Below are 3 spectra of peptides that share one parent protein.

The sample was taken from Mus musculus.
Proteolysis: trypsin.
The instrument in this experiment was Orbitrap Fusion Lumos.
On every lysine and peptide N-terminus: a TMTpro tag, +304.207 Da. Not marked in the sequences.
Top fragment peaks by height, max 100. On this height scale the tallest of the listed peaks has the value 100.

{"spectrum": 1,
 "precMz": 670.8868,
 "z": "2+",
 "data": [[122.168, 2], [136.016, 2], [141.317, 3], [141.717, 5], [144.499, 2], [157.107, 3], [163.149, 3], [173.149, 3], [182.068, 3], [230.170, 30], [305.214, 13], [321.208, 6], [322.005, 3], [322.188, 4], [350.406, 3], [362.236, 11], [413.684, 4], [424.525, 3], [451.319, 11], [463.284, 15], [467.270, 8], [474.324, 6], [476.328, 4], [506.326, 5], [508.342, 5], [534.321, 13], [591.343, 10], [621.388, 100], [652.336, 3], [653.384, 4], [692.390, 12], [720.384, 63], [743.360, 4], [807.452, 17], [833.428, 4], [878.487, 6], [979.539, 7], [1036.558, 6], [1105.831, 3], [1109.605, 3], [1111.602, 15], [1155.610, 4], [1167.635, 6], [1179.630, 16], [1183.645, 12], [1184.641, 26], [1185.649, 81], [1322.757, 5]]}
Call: GTAGEP(+15.99)GK
Confidence in the match: probable, 90%
Also possible: nothing close
Peaks accounted for: {"intact tag": 305.21, "b1+": 362.24, "y1+": 451.32, "b2+": 463.28, "a3+": 506.33, "y2+": 508.34, "b3+": 534.32, "b4+": 591.34, "y3+": 621.39, "a5+": 692.39, "b5+": 720.38, "y5+": 807.45, "b6+": 833.43, "y6+": 878.49, "y7+": 979.54}

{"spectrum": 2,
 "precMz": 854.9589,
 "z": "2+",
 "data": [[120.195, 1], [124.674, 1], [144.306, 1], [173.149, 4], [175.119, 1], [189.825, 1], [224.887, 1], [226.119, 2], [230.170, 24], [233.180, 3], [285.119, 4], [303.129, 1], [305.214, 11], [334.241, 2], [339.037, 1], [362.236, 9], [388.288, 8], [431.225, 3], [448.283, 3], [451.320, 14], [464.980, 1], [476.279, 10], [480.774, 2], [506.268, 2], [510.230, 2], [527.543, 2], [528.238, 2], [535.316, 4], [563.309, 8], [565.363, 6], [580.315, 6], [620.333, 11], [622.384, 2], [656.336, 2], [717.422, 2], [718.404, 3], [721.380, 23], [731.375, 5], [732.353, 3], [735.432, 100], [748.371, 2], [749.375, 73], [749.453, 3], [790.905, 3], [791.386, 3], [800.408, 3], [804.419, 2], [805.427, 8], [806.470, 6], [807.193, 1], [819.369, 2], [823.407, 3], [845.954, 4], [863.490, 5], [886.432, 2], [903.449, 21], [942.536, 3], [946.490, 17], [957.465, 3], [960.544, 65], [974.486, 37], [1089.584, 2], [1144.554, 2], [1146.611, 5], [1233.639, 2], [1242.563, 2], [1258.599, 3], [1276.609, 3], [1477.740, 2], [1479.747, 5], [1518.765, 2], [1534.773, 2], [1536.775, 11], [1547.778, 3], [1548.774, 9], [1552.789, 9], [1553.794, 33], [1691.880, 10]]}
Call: GNSGEPGAP(+15.99)GNK
Confidence in the match: probable, 90%
Also possible: nothing close
Peaks accounted for: {"int. PGA": 226.12, "int. P(+15.99)GN": 285.12, "intact tag": 305.21, "a1+": 334.24, "b1+": 362.24, "a2+": 448.28, "y1+": 451.32, "b2+": 476.28, "y7++": 480.77, "int. PGAP(+15.99)GN": 510.23, "a3+": 535.32, "b3+": 563.31, "y2+": 565.36, "b4+": 620.33, "y3+": 622.38, "y4-H2O+": 717.42, "y4-NH3+": 718.40, "a5+": 721.38, "b5-NH3+": 732.35, "y4+": 735.43, "b5+": 749.38, "y5+": 806.47, "precursor-H2O++": 845.95, "y6+": 863.49, "b7+": 903.45, "a8+": 946.49, "b8-NH3+": 957.47, "y7+": 960.54, "b8+": 974.49, "y8+": 1089.58, "b10+": 1144.55, "y9+": 1146.61, "y10+": 1233.64, "b11+": 1258.60}

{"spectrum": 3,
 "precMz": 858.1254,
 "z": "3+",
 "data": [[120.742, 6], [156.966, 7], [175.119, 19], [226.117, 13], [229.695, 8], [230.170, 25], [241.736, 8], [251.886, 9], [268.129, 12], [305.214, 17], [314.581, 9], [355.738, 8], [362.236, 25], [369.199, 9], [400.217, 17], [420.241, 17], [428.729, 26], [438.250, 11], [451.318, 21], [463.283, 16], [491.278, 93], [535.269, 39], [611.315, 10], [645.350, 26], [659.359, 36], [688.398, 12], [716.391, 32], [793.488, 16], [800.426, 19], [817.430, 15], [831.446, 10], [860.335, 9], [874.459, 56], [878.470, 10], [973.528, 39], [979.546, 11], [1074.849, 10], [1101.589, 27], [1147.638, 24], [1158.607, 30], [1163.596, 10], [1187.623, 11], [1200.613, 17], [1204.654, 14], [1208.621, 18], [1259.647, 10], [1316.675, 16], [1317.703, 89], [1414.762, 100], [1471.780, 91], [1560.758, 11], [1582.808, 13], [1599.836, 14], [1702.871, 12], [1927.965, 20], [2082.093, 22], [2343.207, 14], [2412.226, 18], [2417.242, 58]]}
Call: GEPGATGVQGPP(+15.99)GPAGEEGKR
Confidence in the match: probable, 90%
Also possible: nothing close
Peaks accounted for: {"y1+": 175.12, "int. PGA": 226.12, "int. GPP(+15.99)": 268.13, "intact tag": 305.21, "b1+": 362.24, "a2+": 463.28, "b2+": 491.28, "b4+": 645.35, "y10++": 659.36, "a5+": 688.40, "b5+": 716.39, "y4+": 793.49, "y13++": 800.43, "b6+": 817.43, "b7+": 874.46, "y15++": 878.47, "b8+": 973.53, "y6+": 979.55, "b9+": 1101.59, "y8+": 1147.64, "b10+": 1158.61, "y9-NH3+": 1187.62, "y9+": 1204.65, "y10+": 1317.70, "y11+": 1414.76, "y12+": 1471.78, "y13-NH3+": 1582.81, "y13+": 1599.84, "y19+": 2082.09}

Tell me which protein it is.
Collagen alpha-1(I) chain (Col1a1, P11087).

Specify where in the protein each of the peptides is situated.
GNSGEPGAPGNK (420-431), GEPGATGVQGPPGPAGEEGKR (438-458), GTAGEPGK (576-583).

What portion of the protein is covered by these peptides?
Together they cover 41 out of 1453 residues (3%).